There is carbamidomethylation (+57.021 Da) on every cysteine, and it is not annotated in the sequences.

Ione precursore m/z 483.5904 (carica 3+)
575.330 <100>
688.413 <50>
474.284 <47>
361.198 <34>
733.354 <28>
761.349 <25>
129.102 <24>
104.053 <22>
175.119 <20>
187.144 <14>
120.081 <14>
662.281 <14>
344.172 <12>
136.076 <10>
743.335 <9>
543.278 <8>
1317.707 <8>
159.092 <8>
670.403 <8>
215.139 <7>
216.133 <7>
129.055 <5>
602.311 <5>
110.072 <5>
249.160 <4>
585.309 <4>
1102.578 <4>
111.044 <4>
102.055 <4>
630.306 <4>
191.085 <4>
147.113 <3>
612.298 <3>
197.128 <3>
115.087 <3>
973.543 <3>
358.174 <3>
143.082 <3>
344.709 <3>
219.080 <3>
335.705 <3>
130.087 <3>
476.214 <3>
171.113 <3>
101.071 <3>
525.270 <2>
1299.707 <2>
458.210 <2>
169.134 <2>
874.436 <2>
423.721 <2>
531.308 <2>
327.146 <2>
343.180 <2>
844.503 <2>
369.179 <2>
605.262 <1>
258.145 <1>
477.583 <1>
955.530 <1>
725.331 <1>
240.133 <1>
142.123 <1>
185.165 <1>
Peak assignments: 175.119 -> y1, 361.198 -> y2, 474.284 -> y3, 575.330 -> y4, 688.413 -> y5, 344.709 -> y5^2+, 844.503 -> y7, 973.543 -> y8, 1102.578 -> y9, 1317.707 -> y11, 219.080 -> b2, 476.214 -> b4, 605.262 -> b5, 662.281 -> b6, 761.349 -> b7, 874.436 -> b8, 344.172 -> y2-17, 670.403 -> y5-18, 335.705 -> y5-18^2+, 955.530 -> y8-18, 543.278 -> y9-17^2+, 1299.707 -> y11-18, 458.210 -> b4-18, 743.335 -> b7-18, 191.085 -> a2, 733.354 -> a7, 477.583 -> p-18^3+, 187.144 -> int(LT-28), 197.128 -> int(LT-18), 215.139 -> int(LT), 216.133 -> int(SK), 240.133 -> int(KE-18), 258.145 -> int(KE), 102.055 -> imm(E), 104.053 -> imm(M), 159.092 -> imm(W)
What it could be:
  MSKEEGVLTLWR	99%
PTMs: none
Molecular formula: C64H105N17O19S
Mass error: +0.0 ppm
Intensity explained: 80%
Cleavages seen: 11 of 11
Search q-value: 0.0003
Taxon: Nematostella vectensis
Neutral mass: 1447.749 Da
Order not fixed by the main ion series: none

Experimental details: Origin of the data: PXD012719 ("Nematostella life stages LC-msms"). The biological source of the sample is Nematostella vectensis. The enzyme used for digestion was trypsin. Recorded on Q Exactive. Note that fragments of known charge are reported as if singly charged.